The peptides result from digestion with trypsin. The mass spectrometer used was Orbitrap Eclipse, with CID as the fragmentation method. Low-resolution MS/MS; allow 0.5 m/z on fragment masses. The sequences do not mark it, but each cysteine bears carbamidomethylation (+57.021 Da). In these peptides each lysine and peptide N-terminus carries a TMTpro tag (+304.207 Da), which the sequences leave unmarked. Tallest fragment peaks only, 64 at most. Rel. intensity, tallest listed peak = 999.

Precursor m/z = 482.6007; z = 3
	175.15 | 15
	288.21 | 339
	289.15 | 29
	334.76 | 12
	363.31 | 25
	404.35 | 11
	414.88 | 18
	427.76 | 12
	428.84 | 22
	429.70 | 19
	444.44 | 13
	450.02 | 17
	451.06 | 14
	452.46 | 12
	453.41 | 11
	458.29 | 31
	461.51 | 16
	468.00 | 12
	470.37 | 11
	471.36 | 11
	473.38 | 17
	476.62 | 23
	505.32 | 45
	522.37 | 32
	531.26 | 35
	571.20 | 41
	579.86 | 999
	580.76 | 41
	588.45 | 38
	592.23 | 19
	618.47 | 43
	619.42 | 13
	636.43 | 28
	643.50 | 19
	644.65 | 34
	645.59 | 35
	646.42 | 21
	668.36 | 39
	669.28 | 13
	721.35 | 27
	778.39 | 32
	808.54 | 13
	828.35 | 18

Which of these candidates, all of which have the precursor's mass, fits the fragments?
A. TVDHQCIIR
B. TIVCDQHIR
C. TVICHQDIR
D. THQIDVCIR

Select C (TVICHQDIR).

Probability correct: 0.99
Ion assignments: b7^2 (579.86), y2 (288.21), b2 (505.32), b3 (618.47), y5 (668.36), y4 (531.26), b4 (778.39), b6^2 (522.37), b5^2 (458.29), b8^2 (636.43), p-H2O^3 (476.62), y6 (828.35), b3 13C (619.42), y5 13C (669.28)